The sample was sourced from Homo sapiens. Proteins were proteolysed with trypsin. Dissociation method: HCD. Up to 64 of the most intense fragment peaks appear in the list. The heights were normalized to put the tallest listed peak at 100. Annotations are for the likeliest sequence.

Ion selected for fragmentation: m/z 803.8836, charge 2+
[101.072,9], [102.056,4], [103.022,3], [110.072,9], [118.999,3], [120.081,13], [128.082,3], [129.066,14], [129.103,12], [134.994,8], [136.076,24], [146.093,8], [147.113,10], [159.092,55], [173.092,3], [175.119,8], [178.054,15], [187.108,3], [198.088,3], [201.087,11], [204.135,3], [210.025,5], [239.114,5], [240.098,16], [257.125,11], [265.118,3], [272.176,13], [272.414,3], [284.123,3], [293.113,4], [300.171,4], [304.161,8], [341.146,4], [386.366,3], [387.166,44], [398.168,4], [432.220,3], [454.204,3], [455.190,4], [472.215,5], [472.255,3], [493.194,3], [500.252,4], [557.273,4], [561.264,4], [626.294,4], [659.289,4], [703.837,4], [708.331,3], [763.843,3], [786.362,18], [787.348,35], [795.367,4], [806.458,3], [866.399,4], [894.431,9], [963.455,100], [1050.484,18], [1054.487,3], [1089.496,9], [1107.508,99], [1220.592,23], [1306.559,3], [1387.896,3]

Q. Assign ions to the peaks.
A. Q immonium = 101.07; E immonium = 102.06; F immonium = 120.08; W immonium = 159.09; a2 = 173.09; y1 = 175.12; b2 = 201.09; internal WL-CO = 272.18; internal WL = 300.17; y2 = 304.16; b3 = 387.17; y3 = 432.22; a4 = 472.26; b4 = 500.25; b5 = 557.27; y4 = 561.26; b6-H2O = 626.29; y12 2+ = 703.84; y5 = 708.33; y6 = 795.37; y7 = 866.40; y8 = 963.46; y9 = 1050.48; y10-H2O = 1089.50; y10 = 1107.51; y11 = 1220.59

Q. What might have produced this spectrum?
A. AEWLGSPASFEQER
Match confidence: very high, 99%
Close rivals: none close

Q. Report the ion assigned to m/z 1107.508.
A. m/z 1107.508 is assigned as y10, that is, the last 10 residues (GSPASFEQER), charge 1+.

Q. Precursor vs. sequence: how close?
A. theoretical_mz=803.8784; error=+6.4 ppm.

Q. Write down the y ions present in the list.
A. y1, y2, y3, y4, y5, y6, y7, y8, y9, y10, y11 and y12.

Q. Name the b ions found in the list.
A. b2, b3, b4 and b5.